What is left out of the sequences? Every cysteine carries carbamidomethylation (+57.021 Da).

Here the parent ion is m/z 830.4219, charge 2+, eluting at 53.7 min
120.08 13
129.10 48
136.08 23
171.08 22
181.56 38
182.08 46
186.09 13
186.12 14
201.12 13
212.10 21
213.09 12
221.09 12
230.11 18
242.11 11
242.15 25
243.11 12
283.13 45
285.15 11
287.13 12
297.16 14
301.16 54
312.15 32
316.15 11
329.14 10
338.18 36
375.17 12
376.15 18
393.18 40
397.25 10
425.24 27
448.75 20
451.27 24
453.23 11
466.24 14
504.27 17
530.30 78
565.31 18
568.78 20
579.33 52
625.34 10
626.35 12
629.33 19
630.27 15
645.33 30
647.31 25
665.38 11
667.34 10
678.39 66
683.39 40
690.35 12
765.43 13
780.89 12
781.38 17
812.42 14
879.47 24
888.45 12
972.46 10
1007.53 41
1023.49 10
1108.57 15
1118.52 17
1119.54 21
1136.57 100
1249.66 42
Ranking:
* ISHLQVSNQEIQTY, 0.99
PTMs: none | Formula: C72H114N20O25 | Theoretical neutral mass: 1658.8264 Da | Precursor mass error: +1.7 ppm | Intensity explained: 50% | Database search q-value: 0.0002 | Protein: Engulfment and cell motility protein 2 (ELMO2, Q96JJ3) | Taxon: Homo sapiens | Observed mass: 1658.829 Da | Residues the ladder does not order: I1-S2
Ions assigned: 136.08 = imm(Y), 182.08 = y_1, 201.12 = b_2, 212.10 = int. QT-H2O, 230.11 = int. QT, 242.15 = int. LQ, 243.11 = int. NQ, 283.13 = y_2, 338.18 = b_3, 393.18 = y_3-H2O, 451.27 = b_4, 466.24 = int. SHLQ, 504.27 = b_9++, 568.78 = b_10++, 579.33 = b_5, 625.34 = b_11++, 678.39 = b_6, 765.43 = b_7, 781.38 = y_6, 879.47 = b_8, 1007.53 = b_9, 1108.57 = a_10, 1119.54 = b_10-NH3, 1136.57 = b_10, 1249.66 = b_11

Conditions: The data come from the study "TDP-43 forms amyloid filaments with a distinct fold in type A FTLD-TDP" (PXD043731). Taxonomy: Homo sapiens. The peptides result from digestion with chymotrypsin. How were the spectra acquired? On Orbitrap Eclipse, using HCD.